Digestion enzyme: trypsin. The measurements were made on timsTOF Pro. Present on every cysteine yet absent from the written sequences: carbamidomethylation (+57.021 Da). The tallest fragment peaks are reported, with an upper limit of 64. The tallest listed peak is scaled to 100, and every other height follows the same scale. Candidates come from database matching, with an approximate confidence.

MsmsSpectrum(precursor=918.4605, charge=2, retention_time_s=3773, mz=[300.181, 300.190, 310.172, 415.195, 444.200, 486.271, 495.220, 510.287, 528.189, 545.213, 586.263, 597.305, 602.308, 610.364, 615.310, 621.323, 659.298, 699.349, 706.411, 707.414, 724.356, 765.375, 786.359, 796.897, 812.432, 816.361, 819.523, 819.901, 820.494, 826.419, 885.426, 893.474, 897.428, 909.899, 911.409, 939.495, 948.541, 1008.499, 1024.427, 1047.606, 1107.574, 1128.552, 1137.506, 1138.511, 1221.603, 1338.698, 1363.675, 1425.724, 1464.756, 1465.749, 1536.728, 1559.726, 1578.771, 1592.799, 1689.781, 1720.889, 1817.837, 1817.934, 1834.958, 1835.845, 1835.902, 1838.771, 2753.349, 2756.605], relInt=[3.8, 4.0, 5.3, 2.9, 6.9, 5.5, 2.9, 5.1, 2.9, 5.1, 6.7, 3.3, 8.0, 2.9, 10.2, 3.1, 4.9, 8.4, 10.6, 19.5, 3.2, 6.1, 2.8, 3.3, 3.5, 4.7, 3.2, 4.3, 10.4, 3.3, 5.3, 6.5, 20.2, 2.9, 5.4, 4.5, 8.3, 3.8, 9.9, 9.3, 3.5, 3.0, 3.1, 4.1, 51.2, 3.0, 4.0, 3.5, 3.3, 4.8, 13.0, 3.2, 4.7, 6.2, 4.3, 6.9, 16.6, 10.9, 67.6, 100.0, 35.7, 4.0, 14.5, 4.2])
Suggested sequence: SLVWEPNIPQDIHCK, 0.99
Elemental formula: C82H126N22O24S
Backbone bonds with an ion: 7 of 14
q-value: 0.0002
Measured neutral mass: 1834.906 Da
Ions assigned:
mz,ion
444.200,y3
897.428,y7
1221.603,y10
1536.728,y12
300.190,b3
486.271,b4
615.310,b5
826.419,b7
939.495,b8
1689.781,b14
602.308,y10-H2O 2+
597.305,b5-H2O
1835.902,p
415.195,int. VWE
Another precursor seems to contribute: CPSQLLLDEDGLTCSK [z=2] - y4 495.220, b5 586.263, b6 699.349, b7 812.432, y9 1024.427, y10 1137.506, y12 1363.675, y14 1578.771